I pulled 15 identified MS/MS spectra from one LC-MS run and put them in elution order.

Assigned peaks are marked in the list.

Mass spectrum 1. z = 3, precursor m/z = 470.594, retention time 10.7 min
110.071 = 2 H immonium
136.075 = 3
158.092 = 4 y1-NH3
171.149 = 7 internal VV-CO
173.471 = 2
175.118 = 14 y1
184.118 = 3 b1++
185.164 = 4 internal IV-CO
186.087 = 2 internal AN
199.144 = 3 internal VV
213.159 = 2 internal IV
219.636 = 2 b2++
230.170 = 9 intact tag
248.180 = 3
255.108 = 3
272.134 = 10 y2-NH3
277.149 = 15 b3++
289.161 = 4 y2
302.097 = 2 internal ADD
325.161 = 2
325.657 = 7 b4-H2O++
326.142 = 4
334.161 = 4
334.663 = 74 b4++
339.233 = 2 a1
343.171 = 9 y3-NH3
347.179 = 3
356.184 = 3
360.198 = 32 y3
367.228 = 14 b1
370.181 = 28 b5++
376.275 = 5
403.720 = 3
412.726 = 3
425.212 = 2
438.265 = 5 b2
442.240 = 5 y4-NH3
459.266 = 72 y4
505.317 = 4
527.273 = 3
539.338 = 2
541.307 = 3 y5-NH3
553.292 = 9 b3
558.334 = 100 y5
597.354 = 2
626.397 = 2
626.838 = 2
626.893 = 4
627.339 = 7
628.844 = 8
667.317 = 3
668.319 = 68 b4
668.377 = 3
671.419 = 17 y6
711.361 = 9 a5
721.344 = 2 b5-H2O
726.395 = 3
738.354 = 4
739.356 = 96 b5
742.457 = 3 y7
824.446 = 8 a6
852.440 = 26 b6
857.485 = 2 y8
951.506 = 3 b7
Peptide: [TMT6plex]-HADDAIVVANR
Match confidence: confident
Other possibilities: none in contention

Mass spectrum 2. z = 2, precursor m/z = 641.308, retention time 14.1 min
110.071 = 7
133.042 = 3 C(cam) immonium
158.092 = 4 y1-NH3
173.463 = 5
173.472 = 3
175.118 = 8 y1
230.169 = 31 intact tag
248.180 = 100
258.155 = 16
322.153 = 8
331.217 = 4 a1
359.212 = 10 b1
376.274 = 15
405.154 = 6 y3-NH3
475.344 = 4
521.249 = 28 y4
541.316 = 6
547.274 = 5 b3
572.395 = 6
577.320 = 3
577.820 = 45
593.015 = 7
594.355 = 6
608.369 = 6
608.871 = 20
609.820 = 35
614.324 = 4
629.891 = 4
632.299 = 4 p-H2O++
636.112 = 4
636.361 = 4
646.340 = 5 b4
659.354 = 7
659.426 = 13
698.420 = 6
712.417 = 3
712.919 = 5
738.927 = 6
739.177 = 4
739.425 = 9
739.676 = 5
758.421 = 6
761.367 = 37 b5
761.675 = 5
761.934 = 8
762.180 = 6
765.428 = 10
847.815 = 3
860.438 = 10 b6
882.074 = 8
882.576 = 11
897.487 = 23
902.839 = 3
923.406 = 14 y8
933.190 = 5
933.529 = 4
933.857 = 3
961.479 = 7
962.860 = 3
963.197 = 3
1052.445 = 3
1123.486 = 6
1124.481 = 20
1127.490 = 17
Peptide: [TMT6plex]-EGMVDVC[Carbamidomethyl]SR
Match confidence: confident
Other possibilities: none in contention

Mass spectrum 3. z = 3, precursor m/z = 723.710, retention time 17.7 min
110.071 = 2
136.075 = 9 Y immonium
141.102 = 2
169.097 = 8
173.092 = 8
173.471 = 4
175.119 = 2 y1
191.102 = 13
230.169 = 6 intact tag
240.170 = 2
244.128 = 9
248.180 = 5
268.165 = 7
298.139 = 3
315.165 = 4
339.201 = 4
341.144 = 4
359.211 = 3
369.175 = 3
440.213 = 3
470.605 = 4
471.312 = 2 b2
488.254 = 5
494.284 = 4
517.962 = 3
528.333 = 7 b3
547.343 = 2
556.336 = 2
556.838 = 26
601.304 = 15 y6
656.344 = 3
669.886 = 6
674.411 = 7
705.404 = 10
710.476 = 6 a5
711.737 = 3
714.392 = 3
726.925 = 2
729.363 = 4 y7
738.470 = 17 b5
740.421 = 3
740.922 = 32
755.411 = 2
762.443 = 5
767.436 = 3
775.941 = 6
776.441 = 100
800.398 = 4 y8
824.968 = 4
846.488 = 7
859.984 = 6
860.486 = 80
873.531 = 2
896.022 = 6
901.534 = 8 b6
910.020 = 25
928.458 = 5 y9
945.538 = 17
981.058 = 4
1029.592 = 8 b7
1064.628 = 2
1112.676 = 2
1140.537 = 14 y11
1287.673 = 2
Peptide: [TMT6plex]-IQGPIYQPDQAQPGTGNR
Match confidence: confident
Other possibilities: none in contention

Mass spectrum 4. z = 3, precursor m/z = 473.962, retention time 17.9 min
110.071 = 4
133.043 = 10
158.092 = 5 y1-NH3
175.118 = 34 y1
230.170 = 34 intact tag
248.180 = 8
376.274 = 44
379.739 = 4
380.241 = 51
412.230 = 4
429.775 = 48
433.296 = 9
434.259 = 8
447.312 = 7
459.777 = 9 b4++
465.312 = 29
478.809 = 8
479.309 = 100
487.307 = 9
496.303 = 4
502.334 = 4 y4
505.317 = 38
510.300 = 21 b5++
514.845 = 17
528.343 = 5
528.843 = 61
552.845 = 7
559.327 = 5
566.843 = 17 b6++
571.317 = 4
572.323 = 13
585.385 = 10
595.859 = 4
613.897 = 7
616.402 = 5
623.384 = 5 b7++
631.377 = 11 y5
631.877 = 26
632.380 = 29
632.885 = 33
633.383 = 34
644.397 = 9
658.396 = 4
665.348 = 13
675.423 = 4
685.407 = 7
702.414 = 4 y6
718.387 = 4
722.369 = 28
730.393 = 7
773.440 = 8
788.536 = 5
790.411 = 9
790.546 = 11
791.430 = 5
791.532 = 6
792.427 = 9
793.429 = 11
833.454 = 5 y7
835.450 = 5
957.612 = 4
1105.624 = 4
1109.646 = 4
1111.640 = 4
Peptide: [TMT6plex]-K[TMT6plex]MAETLLR
Match confidence: probable
Other possibilities: none in contention
Likely interfering peptide: [TMT6plex]-GK[TMT6plex]DVVVLGC[Carbamidomethyl]EK[TMT6plex], 4+, precursor 473.54. Ions: y1 376.274 | y2 505.317 | y3 665.348 | y4 722.369 | y5 835.450 | b5 957.612

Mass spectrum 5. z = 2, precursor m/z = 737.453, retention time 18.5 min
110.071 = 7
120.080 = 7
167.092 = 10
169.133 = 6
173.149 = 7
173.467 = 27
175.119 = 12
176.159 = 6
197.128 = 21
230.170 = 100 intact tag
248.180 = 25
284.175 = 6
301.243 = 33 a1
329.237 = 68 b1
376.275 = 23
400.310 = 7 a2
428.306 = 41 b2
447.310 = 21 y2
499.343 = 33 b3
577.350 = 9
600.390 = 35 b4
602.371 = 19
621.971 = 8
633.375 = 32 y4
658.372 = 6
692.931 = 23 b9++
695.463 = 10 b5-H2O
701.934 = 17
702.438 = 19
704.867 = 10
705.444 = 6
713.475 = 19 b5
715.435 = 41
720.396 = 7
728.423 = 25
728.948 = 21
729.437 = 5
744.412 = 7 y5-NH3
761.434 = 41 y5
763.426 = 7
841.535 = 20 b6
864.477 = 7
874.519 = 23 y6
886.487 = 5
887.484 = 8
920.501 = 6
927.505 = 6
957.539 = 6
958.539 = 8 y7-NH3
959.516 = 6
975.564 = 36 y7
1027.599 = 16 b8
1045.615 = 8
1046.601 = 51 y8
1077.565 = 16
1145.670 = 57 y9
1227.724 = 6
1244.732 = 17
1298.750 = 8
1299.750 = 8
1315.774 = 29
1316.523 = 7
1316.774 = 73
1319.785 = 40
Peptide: [TMT6plex]-VVATIQGEK[TMT6plex]A
Match confidence: confident
Other possibilities: none in contention

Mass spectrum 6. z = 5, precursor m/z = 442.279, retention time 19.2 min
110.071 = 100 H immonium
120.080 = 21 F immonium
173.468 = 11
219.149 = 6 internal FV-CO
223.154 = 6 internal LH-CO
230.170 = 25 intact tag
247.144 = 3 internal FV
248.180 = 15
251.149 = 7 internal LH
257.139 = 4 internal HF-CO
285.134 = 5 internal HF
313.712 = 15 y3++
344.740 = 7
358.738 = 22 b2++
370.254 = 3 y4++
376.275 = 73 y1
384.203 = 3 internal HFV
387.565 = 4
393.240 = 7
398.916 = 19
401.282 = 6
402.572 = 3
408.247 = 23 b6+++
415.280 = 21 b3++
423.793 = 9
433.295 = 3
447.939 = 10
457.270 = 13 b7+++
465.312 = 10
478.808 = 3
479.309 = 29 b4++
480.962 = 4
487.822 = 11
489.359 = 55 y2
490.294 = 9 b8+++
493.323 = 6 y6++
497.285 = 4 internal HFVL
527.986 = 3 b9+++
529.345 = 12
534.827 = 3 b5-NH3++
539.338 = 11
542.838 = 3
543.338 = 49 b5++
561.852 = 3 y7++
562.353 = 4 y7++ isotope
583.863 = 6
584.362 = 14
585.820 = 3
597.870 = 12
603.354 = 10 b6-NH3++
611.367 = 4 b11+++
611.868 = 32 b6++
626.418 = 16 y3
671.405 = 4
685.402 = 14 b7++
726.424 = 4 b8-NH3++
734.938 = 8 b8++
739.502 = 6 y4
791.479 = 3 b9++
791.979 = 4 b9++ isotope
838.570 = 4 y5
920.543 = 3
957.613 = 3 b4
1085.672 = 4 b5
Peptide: [TMT6plex]-K[TMT6plex]ELQQHFVLHLK[TMT6plex]
Match confidence: confident
Other possibilities: none in contention

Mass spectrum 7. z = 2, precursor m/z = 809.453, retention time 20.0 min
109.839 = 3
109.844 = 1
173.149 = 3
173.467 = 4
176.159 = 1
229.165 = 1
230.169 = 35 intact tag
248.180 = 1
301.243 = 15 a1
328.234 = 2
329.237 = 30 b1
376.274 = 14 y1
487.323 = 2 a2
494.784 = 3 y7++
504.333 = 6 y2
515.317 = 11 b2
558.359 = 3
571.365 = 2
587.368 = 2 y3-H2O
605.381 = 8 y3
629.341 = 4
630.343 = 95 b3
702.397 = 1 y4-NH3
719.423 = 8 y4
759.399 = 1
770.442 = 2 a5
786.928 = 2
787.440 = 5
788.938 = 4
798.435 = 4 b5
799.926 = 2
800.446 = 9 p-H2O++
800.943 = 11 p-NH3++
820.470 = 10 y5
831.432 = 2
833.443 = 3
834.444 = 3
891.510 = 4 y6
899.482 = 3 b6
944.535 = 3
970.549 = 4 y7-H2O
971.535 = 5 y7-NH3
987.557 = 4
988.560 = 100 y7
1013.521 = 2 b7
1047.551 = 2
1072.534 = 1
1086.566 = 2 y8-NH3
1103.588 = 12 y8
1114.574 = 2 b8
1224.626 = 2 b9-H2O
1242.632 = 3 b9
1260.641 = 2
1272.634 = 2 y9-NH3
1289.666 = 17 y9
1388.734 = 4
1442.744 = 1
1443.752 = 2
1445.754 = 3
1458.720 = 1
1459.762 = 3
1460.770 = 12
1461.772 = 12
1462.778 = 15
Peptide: [TMT6plex]-VWDPATNTQK[TMT6plex]
Match confidence: confident
Other possibilities: none in contention

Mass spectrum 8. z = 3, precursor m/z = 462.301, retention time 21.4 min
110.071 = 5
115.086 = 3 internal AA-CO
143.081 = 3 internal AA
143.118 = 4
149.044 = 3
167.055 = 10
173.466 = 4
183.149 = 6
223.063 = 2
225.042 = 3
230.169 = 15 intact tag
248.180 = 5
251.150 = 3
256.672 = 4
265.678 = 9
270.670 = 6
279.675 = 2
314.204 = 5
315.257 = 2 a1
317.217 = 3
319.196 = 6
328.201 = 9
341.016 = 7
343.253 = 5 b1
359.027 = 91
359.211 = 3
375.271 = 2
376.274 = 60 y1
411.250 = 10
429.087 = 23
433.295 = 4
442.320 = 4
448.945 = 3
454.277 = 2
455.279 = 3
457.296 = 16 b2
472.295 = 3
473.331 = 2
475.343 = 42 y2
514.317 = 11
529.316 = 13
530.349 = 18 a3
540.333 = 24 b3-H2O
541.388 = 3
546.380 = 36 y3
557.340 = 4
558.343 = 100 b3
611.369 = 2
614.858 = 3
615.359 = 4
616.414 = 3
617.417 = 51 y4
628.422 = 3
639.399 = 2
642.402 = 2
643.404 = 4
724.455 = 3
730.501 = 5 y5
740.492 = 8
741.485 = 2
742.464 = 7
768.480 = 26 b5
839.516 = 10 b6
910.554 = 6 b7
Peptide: [TMT6plex]-LNTPIAAVK[TMT6plex]
Match confidence: confident
Other possibilities: none in contention

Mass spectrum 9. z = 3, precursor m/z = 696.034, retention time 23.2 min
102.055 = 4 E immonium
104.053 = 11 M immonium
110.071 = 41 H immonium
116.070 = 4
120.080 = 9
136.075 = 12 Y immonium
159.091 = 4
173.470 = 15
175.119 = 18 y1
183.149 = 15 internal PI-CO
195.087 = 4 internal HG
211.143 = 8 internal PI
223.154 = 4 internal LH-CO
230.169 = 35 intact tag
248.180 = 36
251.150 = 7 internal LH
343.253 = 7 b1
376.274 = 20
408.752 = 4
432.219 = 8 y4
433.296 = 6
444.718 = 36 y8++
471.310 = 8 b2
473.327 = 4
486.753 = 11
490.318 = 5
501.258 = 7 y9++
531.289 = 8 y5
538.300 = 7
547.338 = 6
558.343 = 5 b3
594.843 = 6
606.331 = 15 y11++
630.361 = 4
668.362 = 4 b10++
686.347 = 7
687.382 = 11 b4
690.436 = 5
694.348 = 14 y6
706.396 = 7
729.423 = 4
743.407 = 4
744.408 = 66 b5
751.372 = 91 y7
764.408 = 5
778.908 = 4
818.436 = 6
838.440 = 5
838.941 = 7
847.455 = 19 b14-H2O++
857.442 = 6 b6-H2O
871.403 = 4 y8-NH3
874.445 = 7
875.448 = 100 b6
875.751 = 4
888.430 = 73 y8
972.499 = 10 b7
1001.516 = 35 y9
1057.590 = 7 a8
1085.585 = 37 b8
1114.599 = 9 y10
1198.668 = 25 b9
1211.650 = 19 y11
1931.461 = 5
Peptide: [TMT6plex]-IQSEGMPILHGYVGAER
Match confidence: confident
Other possibilities: none in contention

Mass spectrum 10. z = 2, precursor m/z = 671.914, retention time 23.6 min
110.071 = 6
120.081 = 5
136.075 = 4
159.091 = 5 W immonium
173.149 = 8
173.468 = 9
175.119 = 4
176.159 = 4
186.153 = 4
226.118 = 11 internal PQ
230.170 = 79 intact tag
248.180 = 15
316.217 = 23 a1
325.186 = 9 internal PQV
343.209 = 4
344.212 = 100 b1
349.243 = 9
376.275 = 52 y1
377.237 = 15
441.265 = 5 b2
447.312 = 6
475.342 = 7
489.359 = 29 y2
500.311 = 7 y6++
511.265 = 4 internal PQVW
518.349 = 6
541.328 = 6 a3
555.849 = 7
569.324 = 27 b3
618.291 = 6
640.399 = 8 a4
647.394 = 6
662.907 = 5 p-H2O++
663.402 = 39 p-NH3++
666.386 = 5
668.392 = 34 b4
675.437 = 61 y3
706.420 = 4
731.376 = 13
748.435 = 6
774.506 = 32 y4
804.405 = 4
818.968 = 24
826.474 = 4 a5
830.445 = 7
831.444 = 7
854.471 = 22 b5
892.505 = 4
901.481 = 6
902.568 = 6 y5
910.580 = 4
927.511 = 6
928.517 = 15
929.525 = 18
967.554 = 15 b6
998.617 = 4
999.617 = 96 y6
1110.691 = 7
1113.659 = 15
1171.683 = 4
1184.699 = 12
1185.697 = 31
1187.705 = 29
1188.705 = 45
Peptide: [TMT6plex]-NPQVWLK[TMT6plex]
Match confidence: confident
Other possibilities: none in contention

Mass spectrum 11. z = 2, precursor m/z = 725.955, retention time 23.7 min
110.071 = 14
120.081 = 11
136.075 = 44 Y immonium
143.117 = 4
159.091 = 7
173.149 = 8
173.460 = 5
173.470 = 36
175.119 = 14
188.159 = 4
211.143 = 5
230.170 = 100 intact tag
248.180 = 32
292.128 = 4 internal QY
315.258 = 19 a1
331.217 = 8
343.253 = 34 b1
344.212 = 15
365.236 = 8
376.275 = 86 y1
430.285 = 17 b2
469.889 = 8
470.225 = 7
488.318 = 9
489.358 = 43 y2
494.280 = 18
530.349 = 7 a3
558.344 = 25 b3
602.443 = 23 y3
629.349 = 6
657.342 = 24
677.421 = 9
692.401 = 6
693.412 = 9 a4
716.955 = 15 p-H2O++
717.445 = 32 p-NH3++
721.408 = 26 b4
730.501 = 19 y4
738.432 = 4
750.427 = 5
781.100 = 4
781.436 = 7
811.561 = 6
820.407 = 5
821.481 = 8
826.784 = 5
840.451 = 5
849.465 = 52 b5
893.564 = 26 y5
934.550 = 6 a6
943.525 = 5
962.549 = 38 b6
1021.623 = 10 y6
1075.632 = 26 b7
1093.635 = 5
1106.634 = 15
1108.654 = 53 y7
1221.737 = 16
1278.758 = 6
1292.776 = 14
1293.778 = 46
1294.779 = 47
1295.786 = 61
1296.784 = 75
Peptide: [TMT6plex]-LSQYQIIK[TMT6plex]
Match confidence: confident
Other possibilities: none in contention

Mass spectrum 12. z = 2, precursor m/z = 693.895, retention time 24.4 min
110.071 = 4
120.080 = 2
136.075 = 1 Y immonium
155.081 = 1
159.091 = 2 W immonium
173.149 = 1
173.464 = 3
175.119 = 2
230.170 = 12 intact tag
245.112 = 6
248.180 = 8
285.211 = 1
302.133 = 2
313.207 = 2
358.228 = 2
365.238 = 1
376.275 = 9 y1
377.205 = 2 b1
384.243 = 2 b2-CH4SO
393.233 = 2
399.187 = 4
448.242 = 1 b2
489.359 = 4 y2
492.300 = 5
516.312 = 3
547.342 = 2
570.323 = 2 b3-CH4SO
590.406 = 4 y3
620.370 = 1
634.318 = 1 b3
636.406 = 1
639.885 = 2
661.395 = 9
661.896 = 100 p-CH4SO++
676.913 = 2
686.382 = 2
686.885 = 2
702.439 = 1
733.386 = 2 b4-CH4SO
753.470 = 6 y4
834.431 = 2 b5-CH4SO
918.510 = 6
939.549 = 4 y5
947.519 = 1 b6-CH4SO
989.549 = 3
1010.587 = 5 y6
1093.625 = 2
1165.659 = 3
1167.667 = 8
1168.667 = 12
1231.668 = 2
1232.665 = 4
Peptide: [TMT6plex]-M[Oxidation]AWYTIK[TMT6plex]
Match confidence: probable
Other possibilities: none in contention

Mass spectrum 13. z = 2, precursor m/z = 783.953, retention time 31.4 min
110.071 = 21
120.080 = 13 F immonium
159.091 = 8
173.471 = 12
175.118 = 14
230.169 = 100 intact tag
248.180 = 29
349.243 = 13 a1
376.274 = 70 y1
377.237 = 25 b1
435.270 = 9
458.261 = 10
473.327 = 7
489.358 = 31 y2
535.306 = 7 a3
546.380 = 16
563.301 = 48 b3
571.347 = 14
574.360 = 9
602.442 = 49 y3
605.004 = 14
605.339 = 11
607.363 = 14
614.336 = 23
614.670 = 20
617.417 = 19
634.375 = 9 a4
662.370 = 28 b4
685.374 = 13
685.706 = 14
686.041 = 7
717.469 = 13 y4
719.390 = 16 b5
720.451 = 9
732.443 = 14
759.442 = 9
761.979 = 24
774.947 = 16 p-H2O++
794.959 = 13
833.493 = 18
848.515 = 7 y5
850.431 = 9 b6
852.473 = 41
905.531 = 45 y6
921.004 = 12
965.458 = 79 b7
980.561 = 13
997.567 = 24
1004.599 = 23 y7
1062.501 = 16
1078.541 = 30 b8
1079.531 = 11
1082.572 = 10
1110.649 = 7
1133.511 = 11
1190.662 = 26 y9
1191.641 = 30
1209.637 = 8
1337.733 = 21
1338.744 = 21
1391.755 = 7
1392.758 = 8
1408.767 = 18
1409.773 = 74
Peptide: [TMT6plex]-FGEVGMDILK[TMT6plex]
Match confidence: confident
Other possibilities: none in contention

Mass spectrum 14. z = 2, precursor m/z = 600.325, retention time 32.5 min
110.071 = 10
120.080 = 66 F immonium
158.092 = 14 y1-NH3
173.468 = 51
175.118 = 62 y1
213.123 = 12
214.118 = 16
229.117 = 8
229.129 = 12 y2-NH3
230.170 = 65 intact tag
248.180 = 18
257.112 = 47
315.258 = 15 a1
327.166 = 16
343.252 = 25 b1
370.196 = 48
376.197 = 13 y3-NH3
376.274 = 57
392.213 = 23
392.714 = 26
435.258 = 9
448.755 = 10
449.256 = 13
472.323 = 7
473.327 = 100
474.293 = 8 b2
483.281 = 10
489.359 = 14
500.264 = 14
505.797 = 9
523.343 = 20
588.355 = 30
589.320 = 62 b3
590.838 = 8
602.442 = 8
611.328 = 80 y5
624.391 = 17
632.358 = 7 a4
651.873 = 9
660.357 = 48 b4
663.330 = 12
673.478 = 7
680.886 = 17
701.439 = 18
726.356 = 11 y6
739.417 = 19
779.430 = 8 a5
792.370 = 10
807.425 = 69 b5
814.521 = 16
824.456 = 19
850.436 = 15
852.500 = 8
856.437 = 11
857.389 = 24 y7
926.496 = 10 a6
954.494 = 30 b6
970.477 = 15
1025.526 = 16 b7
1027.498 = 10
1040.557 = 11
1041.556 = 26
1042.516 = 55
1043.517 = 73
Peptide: [TMT6plex]-LMDAFFAR
Match confidence: confident
Other possibilities: none in contention

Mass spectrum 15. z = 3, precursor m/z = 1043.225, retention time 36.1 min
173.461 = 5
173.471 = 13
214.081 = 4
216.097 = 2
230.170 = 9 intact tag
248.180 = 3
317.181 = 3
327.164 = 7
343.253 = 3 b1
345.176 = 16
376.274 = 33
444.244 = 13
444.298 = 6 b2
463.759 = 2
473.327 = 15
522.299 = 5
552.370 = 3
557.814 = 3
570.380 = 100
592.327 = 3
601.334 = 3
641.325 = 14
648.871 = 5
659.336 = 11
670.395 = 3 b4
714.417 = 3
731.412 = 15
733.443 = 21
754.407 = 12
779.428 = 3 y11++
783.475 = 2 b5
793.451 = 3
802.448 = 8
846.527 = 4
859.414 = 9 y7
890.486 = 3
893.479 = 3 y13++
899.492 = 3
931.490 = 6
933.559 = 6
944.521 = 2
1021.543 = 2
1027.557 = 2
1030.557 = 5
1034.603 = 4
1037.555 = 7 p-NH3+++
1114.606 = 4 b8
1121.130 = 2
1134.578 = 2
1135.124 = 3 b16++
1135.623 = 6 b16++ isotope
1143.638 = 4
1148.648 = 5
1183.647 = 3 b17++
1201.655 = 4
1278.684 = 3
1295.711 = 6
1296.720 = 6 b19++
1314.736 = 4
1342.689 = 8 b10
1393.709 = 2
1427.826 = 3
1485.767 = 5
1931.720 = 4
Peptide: [TMT6plex]-LTPEIMAEIDEVLNNK[TMT6plex]PPEVMMR
Match confidence: probable
Other possibilities: none in contention

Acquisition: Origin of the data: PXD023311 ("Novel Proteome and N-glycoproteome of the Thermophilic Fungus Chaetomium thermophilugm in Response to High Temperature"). Sampled organism(s): Thermochaetoides thermophila. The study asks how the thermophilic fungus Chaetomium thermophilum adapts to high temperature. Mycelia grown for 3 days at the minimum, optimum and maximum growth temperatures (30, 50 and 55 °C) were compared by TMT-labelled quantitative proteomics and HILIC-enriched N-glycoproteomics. Recorded for this sample: strain: CGMCC 3.17990; material: mycelium; medium: CCM medium; time: 3 days growth; temperature: 30, 50 and 55 °C mixed in one TMT set; fraction: 7. Proteins were proteolysed with trypsin. The instrument was Q Exactive Plus, and the fragmentation method was HCD.